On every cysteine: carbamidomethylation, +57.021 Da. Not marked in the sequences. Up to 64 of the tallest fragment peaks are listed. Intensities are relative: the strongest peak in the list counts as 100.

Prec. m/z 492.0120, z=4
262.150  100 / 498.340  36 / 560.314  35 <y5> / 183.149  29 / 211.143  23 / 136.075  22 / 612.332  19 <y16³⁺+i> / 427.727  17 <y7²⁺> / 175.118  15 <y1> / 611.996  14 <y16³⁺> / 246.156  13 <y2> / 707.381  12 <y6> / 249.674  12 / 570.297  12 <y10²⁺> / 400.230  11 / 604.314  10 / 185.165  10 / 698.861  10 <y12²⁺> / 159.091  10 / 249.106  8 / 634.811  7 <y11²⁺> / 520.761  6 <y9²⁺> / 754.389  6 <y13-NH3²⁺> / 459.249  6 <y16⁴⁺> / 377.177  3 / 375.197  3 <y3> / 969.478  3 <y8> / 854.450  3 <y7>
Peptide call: MPLVQKEVADFFGKEAR
Estimated confidence: very high, 99%
Modifications: none
Molecular formula: C89H141N23O25S
Calculated mass: 1964.0190 Da
Error: -0.0 ppm
Protein's organism: Pseudomonas putida

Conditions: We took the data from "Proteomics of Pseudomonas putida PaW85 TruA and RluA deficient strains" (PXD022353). The material is from Pseudomonas putida KT2440. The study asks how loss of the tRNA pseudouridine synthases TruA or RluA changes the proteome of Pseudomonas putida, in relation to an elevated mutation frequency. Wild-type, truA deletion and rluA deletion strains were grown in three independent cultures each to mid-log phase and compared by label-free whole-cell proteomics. Sample conditions: strain: PaW85 (KT2440 isogenic); material: whole cells; genotype: wild type; medium: M9 glucose + casamino acids; time: mid-log phase. Enzymatic digestion was performed using trypsin. MS used: LTQ Orbitrap XL.